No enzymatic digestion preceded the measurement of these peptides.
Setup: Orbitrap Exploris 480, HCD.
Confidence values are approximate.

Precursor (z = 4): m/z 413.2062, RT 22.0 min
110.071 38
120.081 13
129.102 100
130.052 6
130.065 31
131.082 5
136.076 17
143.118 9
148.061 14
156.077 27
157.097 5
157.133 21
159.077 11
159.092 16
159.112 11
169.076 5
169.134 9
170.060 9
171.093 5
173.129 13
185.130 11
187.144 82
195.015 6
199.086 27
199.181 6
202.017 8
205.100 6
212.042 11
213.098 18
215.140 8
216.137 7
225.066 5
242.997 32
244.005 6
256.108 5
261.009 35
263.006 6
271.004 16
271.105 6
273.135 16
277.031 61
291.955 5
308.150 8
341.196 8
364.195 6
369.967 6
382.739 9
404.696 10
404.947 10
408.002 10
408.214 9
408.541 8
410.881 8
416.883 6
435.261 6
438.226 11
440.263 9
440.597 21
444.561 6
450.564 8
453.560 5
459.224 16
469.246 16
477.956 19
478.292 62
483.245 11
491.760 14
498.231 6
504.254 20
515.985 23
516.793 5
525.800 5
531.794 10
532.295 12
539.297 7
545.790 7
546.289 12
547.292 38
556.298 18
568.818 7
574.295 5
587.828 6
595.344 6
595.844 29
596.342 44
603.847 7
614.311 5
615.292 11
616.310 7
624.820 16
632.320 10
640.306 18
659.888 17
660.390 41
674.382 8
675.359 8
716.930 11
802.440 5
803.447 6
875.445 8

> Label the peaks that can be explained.
110.071 imm. H; 136.076 imm. Y; 156.077 y1; 159.092 imm. W; 213.098 y2; 273.135 a2; 308.150 y5-NH3 2+; 341.196 y3; 364.195 y10 3+; 416.883 y12 3+; 438.226 y8 2+; 450.564 y13 3+; 504.254 y4; 545.790 y10 2+; 615.292 y5-NH3; 616.310 y12-NH3 2+; 624.820 y12 2+; 632.320 y5; 875.445 y8

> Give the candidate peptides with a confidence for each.
NWTGTSKSGVQYKGH
Certainty: 99%

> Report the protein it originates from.
Activator of 90 kDa heat shock protein ATPase homolog 1 (AHSA1, O95433, Homo sapiens), residues 88 to 102.

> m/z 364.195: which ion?
The peak at m/z 364.195 is assigned to y10 3+, which represents the last 10 residues (SKSGVQYKGH), charge 3+.